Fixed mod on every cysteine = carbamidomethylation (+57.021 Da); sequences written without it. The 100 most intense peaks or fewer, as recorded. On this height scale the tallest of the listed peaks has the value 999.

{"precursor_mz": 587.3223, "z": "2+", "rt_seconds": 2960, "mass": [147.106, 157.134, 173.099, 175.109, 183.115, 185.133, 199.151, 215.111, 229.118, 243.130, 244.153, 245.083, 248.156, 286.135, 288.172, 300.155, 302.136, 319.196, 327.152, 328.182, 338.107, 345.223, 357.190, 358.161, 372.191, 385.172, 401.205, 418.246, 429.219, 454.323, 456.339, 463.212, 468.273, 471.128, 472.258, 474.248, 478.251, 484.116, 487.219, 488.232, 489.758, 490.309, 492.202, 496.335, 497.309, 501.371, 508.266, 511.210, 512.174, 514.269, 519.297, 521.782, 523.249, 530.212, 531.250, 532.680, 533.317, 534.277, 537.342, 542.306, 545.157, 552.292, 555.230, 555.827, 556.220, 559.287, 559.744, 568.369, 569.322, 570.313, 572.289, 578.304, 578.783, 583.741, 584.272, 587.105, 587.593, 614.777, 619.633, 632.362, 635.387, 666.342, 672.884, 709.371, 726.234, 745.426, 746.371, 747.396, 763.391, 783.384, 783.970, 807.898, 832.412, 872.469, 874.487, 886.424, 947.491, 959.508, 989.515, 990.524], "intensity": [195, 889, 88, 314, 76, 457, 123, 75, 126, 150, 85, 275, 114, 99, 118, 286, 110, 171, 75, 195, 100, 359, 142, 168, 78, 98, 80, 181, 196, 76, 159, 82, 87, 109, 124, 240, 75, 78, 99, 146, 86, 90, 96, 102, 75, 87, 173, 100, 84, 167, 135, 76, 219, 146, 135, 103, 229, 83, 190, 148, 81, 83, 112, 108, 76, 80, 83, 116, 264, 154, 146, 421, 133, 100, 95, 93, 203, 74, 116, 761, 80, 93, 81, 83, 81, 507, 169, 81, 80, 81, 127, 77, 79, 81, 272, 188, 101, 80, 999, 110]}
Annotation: 248.156 [y2 +TK] | 319.196 [y3 +A] | 632.362 [y6 +VDV] | 874.487 [y8 +EI] | 989.515 [y9 +D] | 300.155 [b3 +ALD] | 157.134 [a2] | 358.161 [int(LDE)] | 990.524 [y9+i]
Putative IDs:
#1 ALDEIVDVATK | near certain
Modifications: none; Calculated monoisotopic mass: 1172.6289 Da; Mass error: +1.0 ppm; Intensity explained: 24%; Bond coverage: 5 of 10; Source protein: KH domain protein (TGME49_320080, A0A125YV73); Taxon: Toxoplasma gondii; Precursor neutral mass: 1172.630 Da; Residues the ladder does not order: A1-L2, E4-I5, V6-V8, T10-K11

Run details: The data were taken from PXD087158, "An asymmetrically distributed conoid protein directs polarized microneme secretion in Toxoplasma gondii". Source species: Toxoplasma gondii ME49. Recorded for this sample: extract: streptavidin enrichment of biotinylated proteins, in-gel tryptic digest. Proteolysis was carried out with trypsin.